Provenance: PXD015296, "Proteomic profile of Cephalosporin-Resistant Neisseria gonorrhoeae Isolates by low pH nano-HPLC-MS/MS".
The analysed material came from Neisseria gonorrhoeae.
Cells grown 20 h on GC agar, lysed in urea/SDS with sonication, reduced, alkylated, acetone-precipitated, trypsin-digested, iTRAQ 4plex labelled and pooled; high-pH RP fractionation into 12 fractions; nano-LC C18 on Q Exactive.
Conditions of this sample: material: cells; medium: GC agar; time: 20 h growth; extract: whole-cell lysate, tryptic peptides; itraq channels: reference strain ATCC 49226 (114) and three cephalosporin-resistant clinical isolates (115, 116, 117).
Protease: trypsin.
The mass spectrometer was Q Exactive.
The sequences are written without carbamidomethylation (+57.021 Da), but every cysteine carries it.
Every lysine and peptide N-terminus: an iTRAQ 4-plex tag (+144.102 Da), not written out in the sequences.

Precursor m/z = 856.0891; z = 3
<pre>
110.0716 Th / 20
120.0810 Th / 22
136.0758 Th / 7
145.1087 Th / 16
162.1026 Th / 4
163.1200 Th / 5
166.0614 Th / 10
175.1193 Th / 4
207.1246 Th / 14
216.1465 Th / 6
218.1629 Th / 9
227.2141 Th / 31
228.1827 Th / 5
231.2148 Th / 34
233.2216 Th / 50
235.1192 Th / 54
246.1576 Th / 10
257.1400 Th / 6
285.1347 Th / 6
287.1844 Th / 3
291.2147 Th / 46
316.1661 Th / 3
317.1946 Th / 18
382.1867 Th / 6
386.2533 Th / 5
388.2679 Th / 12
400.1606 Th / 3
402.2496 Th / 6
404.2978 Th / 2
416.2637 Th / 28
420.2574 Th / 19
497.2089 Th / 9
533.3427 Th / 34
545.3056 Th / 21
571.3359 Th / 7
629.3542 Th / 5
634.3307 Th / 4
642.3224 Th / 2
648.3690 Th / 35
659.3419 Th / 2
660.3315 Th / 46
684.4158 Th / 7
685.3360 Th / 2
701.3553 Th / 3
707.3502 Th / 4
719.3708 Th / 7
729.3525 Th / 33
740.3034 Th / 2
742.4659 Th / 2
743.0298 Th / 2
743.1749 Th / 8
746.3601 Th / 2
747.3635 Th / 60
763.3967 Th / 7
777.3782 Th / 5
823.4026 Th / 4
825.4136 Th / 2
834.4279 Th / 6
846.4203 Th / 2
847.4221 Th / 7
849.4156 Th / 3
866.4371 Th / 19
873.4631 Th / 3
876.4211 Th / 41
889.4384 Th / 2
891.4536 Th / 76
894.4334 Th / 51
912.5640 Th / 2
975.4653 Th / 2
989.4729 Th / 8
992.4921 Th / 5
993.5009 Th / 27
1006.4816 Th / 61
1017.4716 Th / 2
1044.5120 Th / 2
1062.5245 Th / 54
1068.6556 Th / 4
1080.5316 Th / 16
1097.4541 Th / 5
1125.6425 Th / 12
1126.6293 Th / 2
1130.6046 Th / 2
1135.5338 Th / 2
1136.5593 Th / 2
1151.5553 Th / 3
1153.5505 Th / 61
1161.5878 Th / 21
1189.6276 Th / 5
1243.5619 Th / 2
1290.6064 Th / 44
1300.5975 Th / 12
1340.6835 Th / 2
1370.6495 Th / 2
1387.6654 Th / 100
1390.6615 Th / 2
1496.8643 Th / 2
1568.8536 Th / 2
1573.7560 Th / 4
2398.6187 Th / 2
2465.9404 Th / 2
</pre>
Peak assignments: y1 291.2147, y2 420.2574, y3 533.3427, y4 648.3690, y5 763.3967, y6 834.4279, y7 891.4536, y8 1006.4816, y9 1153.5505, y10 1290.6064, y11 1387.6654, y13 1573.7560, b1 246.1576, b2 317.1946, b3 416.2637, b4 545.3056, b5 660.3315, b6 747.3635, b7 894.4334, b8 993.5009, b9 1080.5316, b18++ 1017.4716, y2-H2O 402.2496, y9-H2O 1135.5338, y11-H2O++ 685.3360, b5-H2O 642.3224, b6-H2O 729.3525, b7-H2O 876.4211, b9-H2O 1062.5245, b10-H2O 1161.5878, a1 218.1629, a3 388.2679, a6 719.3708, a7 866.4371, int. PH-CO 207.1246, int. PH 235.1192, int. HF-CO 257.1400, int. HF 285.1347, int. PHF 382.1867, int. HFN[+0.9840] 400.1606, imm. H 110.0716, imm. F 120.0810, intact tag 145.1087
Top hit: TAVEDSFVSVPHFN[+0.9840]GADDLEK
Estimated probability: 99%
Modifications: deamidation on N14 | Formula: C108[13C]6H172N26[15N]2O39 | Calculated mass: 2565.2478 Da | Mass error: -0.9 ppm | Share of listed intensity explained: 77% | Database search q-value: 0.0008 | Observed mass: 2565.245 Da